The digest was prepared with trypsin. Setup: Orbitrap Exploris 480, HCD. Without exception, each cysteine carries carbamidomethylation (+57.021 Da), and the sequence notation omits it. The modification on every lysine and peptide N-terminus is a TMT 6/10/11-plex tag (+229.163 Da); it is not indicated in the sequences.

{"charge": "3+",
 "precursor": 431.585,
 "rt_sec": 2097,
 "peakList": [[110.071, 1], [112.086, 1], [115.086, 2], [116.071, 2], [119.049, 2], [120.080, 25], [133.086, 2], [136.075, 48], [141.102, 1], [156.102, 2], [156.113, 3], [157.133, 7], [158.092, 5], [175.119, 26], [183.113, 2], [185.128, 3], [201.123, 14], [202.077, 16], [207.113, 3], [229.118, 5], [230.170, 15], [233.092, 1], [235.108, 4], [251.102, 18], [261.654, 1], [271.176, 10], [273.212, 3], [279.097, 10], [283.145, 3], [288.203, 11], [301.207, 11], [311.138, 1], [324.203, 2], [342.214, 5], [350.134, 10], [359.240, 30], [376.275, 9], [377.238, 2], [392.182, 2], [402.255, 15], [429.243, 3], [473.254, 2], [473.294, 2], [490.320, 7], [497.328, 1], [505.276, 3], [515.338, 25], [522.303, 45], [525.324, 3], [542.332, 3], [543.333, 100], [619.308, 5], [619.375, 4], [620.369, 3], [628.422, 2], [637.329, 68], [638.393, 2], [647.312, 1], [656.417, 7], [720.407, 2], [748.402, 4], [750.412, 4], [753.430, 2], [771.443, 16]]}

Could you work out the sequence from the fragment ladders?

Neutral precursor mass: 1291.733 Da, from m/z 431.585 at charge 3+.

Stepping through the y ions from the C-terminus, beginning from water plus a proton (19.018):
y1 175.119: +156.101 = R
y2 288.203: +113.084 = L/I
y3 359.240: +71.037 = A
y4 522.303: +163.063 = Y
y5 637.329: +115.026 = D
y6 750.412: +113.083 = L/I
Delta (MH+ - last y): 542.33 = a stretch that the mass alone does not identify

b ladder from the N-terminus, baseline proton = 1.007:
b1 301.207: +300.200 = A with the terminal +229.16
b3 543.333: +242.126 = a mass that would fit E + L/I
b4 656.417: +113.084 = L/I
b5 771.443: +115.026 = D

Putting the steps together: A[gap 242.126]LDYALR. This is not a full sequence. L is written for L/I.

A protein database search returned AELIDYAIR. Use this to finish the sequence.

EL weighs 242.127, for the gap of 242.126.
Peptide mass: 1291.734 Da (calculated).

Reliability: 99%
Ions assigned: Imm-R-NH3 = 112.086; Imm-Y = 136.075; int AI-CO = 157.133; y1-NH3 = 158.092; y1 = 175.119; int AI = 185.128; int ID-CO = 201.123; int YA-CO = 207.113; int ID = 229.118; cleaved tag = 230.170; int YA = 235.108; int DY-CO = 251.102; y4^2 = 261.654; y2-NH3 = 271.176; a1 = 273.212; int DY = 279.097; y2 = 288.203; b1 = 301.207; y3-NH3 = 342.214; int DYA = 350.134; y3 = 359.240; int IDY = 392.182; a2 = 402.255; y4-NH3 = 505.276; a3 = 515.338; y4 = 522.303; b3-H2O = 525.324; b3 = 543.333; a4 = 628.422; y5 = 637.329; b4 = 656.417; y6 = 750.412; b5-H2O = 753.430; b5 = 771.443